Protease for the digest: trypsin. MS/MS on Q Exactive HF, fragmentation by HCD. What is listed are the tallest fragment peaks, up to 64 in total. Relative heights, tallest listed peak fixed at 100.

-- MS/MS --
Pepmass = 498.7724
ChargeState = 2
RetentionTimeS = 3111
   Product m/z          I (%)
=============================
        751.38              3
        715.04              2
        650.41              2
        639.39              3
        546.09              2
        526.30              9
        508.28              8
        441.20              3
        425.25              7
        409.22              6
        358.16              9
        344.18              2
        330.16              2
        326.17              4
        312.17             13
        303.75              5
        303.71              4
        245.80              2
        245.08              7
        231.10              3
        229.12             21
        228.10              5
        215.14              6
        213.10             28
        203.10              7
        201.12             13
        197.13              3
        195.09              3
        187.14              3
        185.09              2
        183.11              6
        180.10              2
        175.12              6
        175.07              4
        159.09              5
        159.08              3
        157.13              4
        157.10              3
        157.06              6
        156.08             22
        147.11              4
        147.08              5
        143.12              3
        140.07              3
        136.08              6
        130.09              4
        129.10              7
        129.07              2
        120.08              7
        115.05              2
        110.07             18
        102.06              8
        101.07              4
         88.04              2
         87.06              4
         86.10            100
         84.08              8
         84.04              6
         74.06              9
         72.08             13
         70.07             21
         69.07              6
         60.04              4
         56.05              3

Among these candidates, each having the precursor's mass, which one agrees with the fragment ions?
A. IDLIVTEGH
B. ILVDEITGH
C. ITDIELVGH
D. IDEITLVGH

D = IDEITLVGH.

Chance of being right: 0.99
Ion assignments:
86.10 L/I immonium
213.10 y2
156.08 y1
229.12 b2
110.07 H immonium
201.12 a2
72.08 V immonium
312.17 y3
526.30 y5
358.16 b3
74.06 T immonium
102.06 E immonium
508.28 y5-H2O
425.25 y4
129.10 VG-CO internal
245.08 DE internal
84.04 E-H2O immonium
215.14 IT internal
326.17 EIT-H2O internal
195.09 y2-H2O
187.14 IT-CO internal
157.10 VG internal
197.13 IT-H2O internal
639.39 y6
344.18 EIT internal
330.16 a3
88.04 D immonium